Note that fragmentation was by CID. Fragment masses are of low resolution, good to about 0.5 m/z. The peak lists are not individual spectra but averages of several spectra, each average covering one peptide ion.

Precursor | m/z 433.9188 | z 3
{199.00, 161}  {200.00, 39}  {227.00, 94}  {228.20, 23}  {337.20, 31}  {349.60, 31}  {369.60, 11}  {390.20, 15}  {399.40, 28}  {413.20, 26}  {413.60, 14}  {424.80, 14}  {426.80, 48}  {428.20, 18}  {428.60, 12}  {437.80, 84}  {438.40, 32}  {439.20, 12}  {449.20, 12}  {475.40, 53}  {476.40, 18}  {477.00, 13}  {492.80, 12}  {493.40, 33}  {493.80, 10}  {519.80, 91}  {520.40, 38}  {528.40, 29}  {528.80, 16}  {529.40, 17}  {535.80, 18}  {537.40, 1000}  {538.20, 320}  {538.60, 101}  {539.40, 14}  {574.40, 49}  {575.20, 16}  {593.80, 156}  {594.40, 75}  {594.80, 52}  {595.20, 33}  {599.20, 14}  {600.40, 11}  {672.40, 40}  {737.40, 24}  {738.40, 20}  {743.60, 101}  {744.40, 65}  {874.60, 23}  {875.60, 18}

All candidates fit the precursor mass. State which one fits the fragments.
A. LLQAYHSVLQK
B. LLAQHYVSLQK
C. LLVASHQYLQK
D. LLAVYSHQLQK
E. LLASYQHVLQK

Best fit: B
Looking at matched b and y ions, we get 6 for A, 10 for B, 3 for C, 3 for D and 3 for E.

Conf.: secure, 99%
Interpreted peaks: 227.00 b2 | 413.20 b7^2 | 437.80 y7^2 | 475.40 y4 | 476.40 y4+i | 528.40 y9-18^2 | 537.40 y9^2 | 574.40 y5 | 593.80 y10^2 | 737.40 y6 | 874.60 y7